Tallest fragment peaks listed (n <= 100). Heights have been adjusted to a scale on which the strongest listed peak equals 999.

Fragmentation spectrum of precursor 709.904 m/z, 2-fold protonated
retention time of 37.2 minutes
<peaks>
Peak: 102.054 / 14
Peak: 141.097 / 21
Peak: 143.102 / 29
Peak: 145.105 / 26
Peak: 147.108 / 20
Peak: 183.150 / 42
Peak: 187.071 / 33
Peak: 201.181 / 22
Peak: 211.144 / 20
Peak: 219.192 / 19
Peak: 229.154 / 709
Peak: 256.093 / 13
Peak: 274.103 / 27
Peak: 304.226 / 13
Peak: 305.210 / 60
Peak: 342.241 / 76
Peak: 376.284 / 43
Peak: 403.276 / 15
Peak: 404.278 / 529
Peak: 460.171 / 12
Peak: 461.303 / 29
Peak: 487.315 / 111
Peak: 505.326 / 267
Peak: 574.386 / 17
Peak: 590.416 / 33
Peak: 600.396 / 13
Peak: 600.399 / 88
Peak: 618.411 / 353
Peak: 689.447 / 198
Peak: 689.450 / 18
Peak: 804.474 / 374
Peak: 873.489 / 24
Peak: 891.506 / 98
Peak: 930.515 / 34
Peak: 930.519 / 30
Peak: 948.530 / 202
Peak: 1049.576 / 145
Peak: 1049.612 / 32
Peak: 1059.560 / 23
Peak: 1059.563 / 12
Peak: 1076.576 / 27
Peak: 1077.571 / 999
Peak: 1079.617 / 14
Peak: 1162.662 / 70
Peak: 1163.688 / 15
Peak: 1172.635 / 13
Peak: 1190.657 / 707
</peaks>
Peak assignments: 229.154 y2 +PL, 342.241 y3 +L, 404.278 b1 +[iTRAQ8plex]-V, 505.326 b2 +T, 618.411 b3 +I, 689.450 b4 +A, 804.474 b5 +D, 891.506 b6 +S, 948.530 b7 +G, 1077.571 b8 +E, 1190.657 b9 +L, 211.144 y2-H2O, 487.315 b2-H2O, 600.399 b3-H2O, 873.489 b6-H2O, 930.519 b7-H2O, 1059.563 b8-H2O, 1172.635 b9-H2O, 376.284 a1, 590.416 a3, 1049.576 a8, 1162.662 a9, 187.071 int(AD), 256.093 int(ADS-H2O), 274.103 int(ADS), 102.054 E immonium, 305.210 intact tag
What it could be:
1. [iTRAQ8plex]-VTIADSGELPL (very high, 99%)
Mods: an iTRAQ 8-plex tag on the N-terminus; Molecular formula: C56[13C]7H107N14[15N]O21; From protein: Peptidyl-prolyl cis-trans isomerase (Ahy_A01g004413, A0A445EW07); Taxon: Arachis hypogaea; Order not fixed by the main ion series: P10-L11

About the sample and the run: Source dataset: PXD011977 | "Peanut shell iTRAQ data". The sample was obtained from Arachis hypogaea. Sample conditions: run type: fraction series; material: shell; extract: high-pH reversed-phase peptide fraction; itraq channels: mixed treatment conditions. The proteins were cleaved with trypsin. MS/MS acquired on TripleTOF 5600.